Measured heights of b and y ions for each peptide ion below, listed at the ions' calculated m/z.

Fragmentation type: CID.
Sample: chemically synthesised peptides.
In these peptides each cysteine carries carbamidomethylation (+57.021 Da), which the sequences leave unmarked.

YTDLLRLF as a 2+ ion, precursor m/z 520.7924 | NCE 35
• 166.086;100 (y1)
• 265.118;380 (b2)
• 279.170;150 (y2)
• 380.145;220 (b3)
• 381.711;70 (b6^2)
• 388.737;20 (y6^2)
• 435.271;360 (y3)
• 438.253;250 (b7^2)
• 439.261;20 (y7^2)
• 493.229;280 (b4)
• 548.355;550 (y4)
• 606.313;150 (b5)
• 661.440;170 (y5)
• 762.414;240 (b6)
• 776.466;1000 (y6)
• 875.499;310 (b7)
• 877.514;70 (y7)

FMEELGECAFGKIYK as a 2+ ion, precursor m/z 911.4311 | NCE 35
• 279.116;30 (b2)
• 310.176;80 (y2)
• 408.159;30 (b3)
• 423.260;90 (y3)
• 537.201;90 (b4)
• 551.355;30 (y4)
• 558.281;30 (y9^2)
• 586.792;50 (y10^2)
• 608.377;150 (y5)
• 643.334;90 (y11^2)
• 650.285;60 (b5)
• 700.305;10 (b12^2)
• 707.307;150 (b6)
• 755.445;180 (y6)
• 756.847;50 (b13^2)
• 772.377;330 (y13^2)
• 826.482;160 (y7)
• 836.349;80 (b7)
• 837.897;90 (y14^2)
• 838.378;50 (b14^2)
• 986.513;350 (y8)
• 996.380;40 (b8)
• 1067.417;50 (b9)
• 1115.555;200 (y9)
• 1172.577;1000 (y10)
• 1214.486;90 (b10)
• 1271.507;40 (b11)
• 1285.661;340 (y11)
• 1399.602;80 (b12)
• 1414.703;110 (y12)
• 1512.686;290 (b13)
• 1543.746;80 (y13)
• 1675.750;110 (b14)

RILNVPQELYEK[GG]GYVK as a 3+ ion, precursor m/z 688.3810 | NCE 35
• 246.181;30 (y2)
• 249.163;20 (b4^2)
• 347.224;20 (b6^2)
• 354.706;210 (y5^2)
• 383.277;40 (b3)
• 409.245;40 (y3)
• 411.253;40 (b7^2)
• 419.227;20 (y6^2)
• 466.266;220 (y4)
• 475.775;250 (b8^2)
• 497.319;150 (b4)
• 500.759;200 (y7^2)
• 532.317;120 (b9^2)
• 557.301;200 (y8^2)
• 596.388;1000 (b5)
• 613.848;110 (b10^2)
• 621.822;70 (y9^2)
• 678.370;20 (b11^2)
• 693.441;10 (b6)
• 708.404;210 (y5)
• 734.378;350 (y11^2)
• 783.912;20 (y12^2)
• 799.438;100 (b12^2)
• 821.499;160 (b7)
• 827.949;30 (b13^2)
• 837.446;340 (y6)
• 909.481;80 (b14^2)
• 950.542;330 (b8)
• 959.015;320 (b15^2)
• 1000.510;510 (y7)
• 1063.626;200 (b9)
• 1113.594;110 (y8)
• 1226.689;60 (b10)
• 1242.636;80 (y9)
• 1355.732;30 (b11)
• 1370.695;10 (y10)
• 1467.748;10 (y11)